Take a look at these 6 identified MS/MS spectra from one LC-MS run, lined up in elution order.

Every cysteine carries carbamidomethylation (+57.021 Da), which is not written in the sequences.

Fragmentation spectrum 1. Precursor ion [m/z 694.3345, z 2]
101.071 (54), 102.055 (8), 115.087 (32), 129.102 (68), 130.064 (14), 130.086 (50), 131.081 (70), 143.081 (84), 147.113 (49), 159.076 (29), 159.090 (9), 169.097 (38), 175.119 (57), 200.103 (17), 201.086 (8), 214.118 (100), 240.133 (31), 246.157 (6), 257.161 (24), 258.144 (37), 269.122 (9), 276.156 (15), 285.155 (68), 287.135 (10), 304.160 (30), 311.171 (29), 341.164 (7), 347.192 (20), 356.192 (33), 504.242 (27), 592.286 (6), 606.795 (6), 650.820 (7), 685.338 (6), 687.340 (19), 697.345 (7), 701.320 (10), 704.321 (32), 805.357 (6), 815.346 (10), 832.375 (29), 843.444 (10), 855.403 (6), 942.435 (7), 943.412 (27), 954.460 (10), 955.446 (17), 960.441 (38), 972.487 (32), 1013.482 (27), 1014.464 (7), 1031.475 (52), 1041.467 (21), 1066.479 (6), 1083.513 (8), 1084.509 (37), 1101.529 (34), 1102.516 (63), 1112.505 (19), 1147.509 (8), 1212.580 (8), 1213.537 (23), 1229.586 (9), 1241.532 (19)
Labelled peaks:
147.113: y1 +K
276.156: y2 +E
347.192: y3 +A
687.340: y6 +PGW
843.444: y7 +R
972.487: y8 +E
1101.529: y9 +E
1229.586: y10 +Q
650.820: y11^2+ +A
159.076: b2 +SA
287.135: b3 +Q
701.320: b6 +EER
855.403: b8 +PG
1041.467: b9 +W
1112.505: b10 +A
129.102: y1-H2O
130.086: y1-NH3
258.144: y2-H2O
1083.513: y9-H2O
1084.509: y9-NH3
1212.580: y10-NH3
269.122: b3-H2O
131.081: a2
1013.482: a9
685.338: precursor-H2O^2+
101.071: imm(Q)
102.055: imm(E)
159.090: imm(W)
Call: SAQEERPGWAEK - 99%
Observed mass: 1386.654 Da

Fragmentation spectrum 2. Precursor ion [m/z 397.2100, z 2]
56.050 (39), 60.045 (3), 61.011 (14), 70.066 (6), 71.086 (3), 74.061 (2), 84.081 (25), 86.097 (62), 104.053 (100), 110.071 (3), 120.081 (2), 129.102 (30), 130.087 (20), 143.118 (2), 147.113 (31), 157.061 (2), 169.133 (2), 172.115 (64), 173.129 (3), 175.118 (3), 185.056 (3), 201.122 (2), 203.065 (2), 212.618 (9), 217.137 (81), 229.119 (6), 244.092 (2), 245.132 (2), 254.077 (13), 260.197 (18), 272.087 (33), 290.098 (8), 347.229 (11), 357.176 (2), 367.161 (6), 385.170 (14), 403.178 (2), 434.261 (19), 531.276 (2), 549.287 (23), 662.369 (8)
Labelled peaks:
147.113: y1 +K
260.197: y2 +L
347.229: y3 +S
434.261: y4 +S
549.287: y5 +D
662.369: y6 +I
245.132: b2 +MI
129.102: y1-H2O
130.087: y1-NH3
531.276: y5-H2O
217.137: a2
173.129: int. SL-CO
185.056: int. DS-H2O
201.122: int. SL
203.065: int. DS
229.119: int. ID
272.087: int. DSS-H2O
290.098: int. DSS
60.045: imm(S)
84.081: imm(K-NH3)
86.097: imm(L/I)
104.053: imm(M)
Call: MIDSSLK - 99%
Observed mass: 792.405 Da

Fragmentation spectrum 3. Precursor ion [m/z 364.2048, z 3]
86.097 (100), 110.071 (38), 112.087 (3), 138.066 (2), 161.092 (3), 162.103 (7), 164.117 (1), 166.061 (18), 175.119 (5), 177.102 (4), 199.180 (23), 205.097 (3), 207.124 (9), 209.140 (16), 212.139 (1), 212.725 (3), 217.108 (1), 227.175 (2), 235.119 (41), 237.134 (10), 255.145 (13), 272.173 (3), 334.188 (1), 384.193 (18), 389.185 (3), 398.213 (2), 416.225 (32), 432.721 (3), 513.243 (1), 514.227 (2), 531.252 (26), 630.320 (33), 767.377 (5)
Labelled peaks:
175.119: y1 +R
272.173: y2 +P
416.225: y4 +GS
531.252: y5 +D
630.320: y6 +V
767.377: y7 +H
384.193: y7^2+
432.721: y8^2+ +P
227.175: b2 +II
255.145: y2-NH3
398.213: y4-H2O
513.243: y5-H2O
514.227: y5-NH3
199.180: a2
207.124: int. PH-CO
209.140: int. HV-CO
235.119: int. PH
237.134: int. HV
334.188: int. PHV
86.097: imm(L/I)
110.071: imm(H)
112.087: imm(R-NH3)
Call: IIPHVDGSPR - 99%
Observed mass: 1089.593 Da

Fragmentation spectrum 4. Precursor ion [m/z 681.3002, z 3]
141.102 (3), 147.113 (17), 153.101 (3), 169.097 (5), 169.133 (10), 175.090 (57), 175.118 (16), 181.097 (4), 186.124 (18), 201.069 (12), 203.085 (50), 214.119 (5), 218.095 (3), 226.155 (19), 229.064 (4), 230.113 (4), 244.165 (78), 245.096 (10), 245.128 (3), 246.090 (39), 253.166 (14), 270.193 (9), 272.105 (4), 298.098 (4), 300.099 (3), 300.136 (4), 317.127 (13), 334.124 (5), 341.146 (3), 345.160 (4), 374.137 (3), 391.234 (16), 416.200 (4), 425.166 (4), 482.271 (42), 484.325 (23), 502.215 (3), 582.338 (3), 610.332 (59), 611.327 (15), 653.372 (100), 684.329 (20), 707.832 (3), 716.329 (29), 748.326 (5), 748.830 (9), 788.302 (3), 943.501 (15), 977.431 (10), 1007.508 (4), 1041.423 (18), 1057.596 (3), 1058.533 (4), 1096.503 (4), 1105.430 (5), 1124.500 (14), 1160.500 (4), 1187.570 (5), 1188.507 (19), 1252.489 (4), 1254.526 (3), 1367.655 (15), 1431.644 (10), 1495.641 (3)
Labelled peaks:
147.113: y1 +K
244.165: y2 +P
391.234: y3 +F
1007.508: y8
1495.641: y12
748.326: y12^2+
203.085: b2 +MA
334.124: b3 +M
226.155: y2-H2O
943.501: y8-CH4SO
1187.570: y10-CH4SO
716.329: y12-CH4SO^2+
175.090: a2
317.127: int. AMN
345.160: int. MNV
374.137: int. PM(ox)E
Call: MAMNVPM(ox)EDM(ox)RSPEFPK - 90%
Observed mass: 2040.879 Da

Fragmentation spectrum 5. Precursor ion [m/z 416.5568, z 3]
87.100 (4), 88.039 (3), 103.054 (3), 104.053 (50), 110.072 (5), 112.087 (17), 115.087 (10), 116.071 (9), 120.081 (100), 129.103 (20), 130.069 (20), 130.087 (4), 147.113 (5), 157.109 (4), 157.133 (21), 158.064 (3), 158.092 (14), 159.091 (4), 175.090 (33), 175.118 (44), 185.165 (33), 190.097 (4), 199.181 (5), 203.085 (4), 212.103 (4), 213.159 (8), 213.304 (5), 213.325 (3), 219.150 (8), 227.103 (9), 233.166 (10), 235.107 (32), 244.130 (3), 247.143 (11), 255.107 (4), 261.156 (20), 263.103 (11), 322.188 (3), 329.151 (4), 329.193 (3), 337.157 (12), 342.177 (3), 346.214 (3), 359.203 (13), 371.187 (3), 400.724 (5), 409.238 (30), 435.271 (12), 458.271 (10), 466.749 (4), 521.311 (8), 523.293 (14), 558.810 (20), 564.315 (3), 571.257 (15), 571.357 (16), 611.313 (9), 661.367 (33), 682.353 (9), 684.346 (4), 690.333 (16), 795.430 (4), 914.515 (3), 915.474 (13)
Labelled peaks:
175.118: y1 +R
322.188: y2 +F
435.271: y3 +L
564.315: y4 +E
661.367: y5 +P
409.238: y6^2+ +R
466.749: y7^2+ +D
523.293: y8^2+ +L
558.810: y9^2+ +A
203.085: b2 +MA
684.346: b6
157.109: y1-H2O
158.092: y1-NH3
400.724: y6-NH3^2+
915.474: y7-NH3
175.090: a2
227.103: int. PE
88.039: imm(D)
104.053: imm(M)
112.087: imm(R-NH3)
120.081: imm(F)
Call: MALDRPELFR - 99%
Observed mass: 1246.649 Da

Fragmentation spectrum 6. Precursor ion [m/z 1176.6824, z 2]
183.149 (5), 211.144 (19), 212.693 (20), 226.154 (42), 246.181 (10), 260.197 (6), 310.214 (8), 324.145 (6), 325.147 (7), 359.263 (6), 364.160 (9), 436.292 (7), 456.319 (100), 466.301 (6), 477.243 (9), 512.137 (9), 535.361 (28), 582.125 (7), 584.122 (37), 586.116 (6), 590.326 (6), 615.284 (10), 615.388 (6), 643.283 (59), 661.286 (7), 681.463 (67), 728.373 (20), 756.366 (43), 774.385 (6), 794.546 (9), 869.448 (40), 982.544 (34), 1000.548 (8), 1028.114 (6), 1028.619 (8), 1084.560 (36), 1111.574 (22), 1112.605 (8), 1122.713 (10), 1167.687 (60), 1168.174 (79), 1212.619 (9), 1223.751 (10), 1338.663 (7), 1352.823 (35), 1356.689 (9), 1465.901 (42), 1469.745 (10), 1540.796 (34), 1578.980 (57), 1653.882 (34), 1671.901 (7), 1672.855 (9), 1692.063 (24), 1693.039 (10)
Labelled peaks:
246.181: y2 +VK
359.263: y3 +L
456.319: y4 +P
681.463: y6 +PK
794.546: y7 +L
1122.713: y11
1223.751: y12 +T
1352.823: y13 +E
1465.901: y14 +I
1578.980: y15 +I
1692.063: y16 +I
1028.114: y19^2+ +PEH
661.286: b6
774.385: b7 +I
1000.548: b9 +II
1671.901: b16
643.283: b6-H2O
756.366: b7-H2O
869.448: b8-H2O
982.544: b9-H2O
1111.574: b10-H2O
1212.619: b11-H2O
1356.689: b13-H2O
1469.745: b14-H2O
1540.796: b15-H2O
1653.882: b16-H2O
1167.687: precursor-H2O^2+
1168.174: precursor-NH3^2+
183.149: int. LP-CO
211.144: int. LP
226.154: int. PK
310.214: int. PLV
364.160: int. PEH
436.292: int. LPKP
477.243: int. PEHI
535.361: int. PKPLV
590.326: int. PEHII
1028.619: y19^2+ 13C
Call: EPAPEHIIIETSGLALPKPLVK - 99%
Observed mass: 2351.350 Da

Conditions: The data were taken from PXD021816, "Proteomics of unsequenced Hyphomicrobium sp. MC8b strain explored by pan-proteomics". Origin (species): Hyphomicrobium sp. MC8b. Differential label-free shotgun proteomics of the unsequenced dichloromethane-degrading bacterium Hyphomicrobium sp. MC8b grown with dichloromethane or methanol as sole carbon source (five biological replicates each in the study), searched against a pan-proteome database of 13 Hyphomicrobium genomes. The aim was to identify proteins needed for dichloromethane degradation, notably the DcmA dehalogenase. For digestion, trypsin was used. Instrument | Q Exactive HF.